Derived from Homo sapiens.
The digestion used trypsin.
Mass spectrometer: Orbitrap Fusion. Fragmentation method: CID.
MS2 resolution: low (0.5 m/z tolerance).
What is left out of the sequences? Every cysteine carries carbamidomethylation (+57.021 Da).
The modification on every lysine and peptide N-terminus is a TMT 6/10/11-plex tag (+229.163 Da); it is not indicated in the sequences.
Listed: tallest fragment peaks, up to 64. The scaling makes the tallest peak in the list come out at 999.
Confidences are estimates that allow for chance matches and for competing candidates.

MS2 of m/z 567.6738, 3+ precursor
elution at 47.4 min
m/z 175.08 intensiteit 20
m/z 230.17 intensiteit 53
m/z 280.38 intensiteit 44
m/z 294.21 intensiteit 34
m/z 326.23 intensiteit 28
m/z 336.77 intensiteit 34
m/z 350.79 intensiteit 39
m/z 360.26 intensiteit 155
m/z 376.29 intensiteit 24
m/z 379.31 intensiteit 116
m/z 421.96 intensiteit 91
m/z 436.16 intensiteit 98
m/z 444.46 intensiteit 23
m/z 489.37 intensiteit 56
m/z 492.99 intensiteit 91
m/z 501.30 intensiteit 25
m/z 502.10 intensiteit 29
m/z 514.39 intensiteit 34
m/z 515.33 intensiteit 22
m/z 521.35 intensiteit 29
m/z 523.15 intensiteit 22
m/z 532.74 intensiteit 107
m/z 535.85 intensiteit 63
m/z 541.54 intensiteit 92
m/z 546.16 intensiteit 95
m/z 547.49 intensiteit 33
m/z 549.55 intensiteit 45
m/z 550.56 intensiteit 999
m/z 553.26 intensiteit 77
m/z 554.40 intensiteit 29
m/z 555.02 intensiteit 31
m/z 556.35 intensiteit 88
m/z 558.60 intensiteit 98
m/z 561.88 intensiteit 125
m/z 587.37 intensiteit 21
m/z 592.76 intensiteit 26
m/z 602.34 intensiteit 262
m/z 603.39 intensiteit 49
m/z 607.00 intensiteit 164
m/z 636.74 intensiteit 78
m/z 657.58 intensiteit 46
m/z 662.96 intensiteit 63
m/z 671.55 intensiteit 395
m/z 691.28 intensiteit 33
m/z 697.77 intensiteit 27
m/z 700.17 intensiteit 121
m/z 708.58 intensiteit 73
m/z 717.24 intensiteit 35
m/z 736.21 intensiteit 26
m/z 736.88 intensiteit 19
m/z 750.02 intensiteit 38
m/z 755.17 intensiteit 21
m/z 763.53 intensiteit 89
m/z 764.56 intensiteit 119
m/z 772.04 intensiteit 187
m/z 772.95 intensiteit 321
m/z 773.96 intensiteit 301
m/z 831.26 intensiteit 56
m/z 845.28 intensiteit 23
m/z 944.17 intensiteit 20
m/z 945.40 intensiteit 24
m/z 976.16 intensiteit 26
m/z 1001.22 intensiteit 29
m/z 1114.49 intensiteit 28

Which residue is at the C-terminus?
Arginine [R].

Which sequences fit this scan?
1. KLGINDIEGQR (0.99)

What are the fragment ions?
- y1 +R, 175.08
- y3 +GQ, 360.26
- y4 +E, 489.37
- y5 +I, 602.34
- y6 +D, 717.24
- y7 +N, 831.26
- y9²⁺ +GI, 501.30
- y10 +L, 1114.49
- b1 +K, 587.37
- b3²⁺ +LG, 379.31
- b4²⁺ +I, 436.16
- b5²⁺ +N, 492.99
- b6²⁺ +D, 550.56
- b7²⁺ +I, 607.00
- b8²⁺ +E, 671.55
- b9²⁺ +G, 700.17
- b6-H2O²⁺, 541.54
- p-H2O³⁺, 561.88
- y5 13C, 603.39

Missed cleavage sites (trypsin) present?
Count: 1. Location: after K1.

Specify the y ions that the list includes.
y1, y3, y4, y5, y6, y7, y9 and y10.

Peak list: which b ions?
b1, b3, b4, b5, b6, b7, b8 and b9.

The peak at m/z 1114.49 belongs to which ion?
The annotation at m/z 1114.49 is y10, which stands for the last 10 residues (LGINDIEGQR), charge 1+.